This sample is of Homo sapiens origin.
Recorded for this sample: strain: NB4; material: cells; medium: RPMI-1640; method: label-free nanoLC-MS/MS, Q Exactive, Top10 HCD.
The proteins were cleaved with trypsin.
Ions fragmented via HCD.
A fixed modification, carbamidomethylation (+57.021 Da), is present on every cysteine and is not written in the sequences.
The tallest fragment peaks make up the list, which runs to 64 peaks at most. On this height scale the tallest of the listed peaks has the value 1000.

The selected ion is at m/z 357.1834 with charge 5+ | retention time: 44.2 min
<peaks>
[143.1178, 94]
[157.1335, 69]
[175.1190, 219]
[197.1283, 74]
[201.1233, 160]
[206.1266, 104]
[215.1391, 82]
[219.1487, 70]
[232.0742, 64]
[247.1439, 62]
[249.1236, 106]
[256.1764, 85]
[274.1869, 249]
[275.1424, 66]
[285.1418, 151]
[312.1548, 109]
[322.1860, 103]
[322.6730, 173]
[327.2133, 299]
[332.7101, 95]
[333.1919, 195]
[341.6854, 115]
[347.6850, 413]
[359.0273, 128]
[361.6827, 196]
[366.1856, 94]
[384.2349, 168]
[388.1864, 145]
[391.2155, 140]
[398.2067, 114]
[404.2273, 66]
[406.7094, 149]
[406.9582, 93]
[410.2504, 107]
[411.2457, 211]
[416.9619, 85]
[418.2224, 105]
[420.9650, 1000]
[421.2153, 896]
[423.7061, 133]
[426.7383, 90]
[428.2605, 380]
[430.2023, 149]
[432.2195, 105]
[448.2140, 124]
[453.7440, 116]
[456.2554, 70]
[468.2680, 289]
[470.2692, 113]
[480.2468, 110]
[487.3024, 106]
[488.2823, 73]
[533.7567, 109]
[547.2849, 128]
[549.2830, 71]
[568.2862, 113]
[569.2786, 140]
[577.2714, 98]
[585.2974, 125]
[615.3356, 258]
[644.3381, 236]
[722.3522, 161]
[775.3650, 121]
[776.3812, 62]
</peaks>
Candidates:
- TGLREEHLACFGHVR (confidence 99%)
Chemical formula: C76H120N26O22S
Precursor mass error: +0.8 ppm
Cleavages seen: 10 of 14
Protein match: Coiled-coil domain-containing protein 97 (CCDC97, Q96F63)
Protein's organism: Homo sapiens
Residues the ladder does not order: T1-R4
Identified fragments: 175.1190 = y1+ +R; 274.1869 = y2+ +V; 411.2457 = y3+ +H; 206.1266 = y3++; 468.2680 = y4+ +G; 615.3356 = y5+ +F; 775.3650 = y6+ +C; 388.1864 = y6++; 423.7061 = y7++ +A; 480.2468 = y8++ +L; 366.1856 = y9+++ +H; 428.2605 = b4+; 275.1424 = b7+++ +EEH; 256.1764 = y2-H2O+; 410.2504 = b4-H2O+; 322.1860 = internal HLA; 327.2133 = internal GLR; 456.2554 = internal GLRE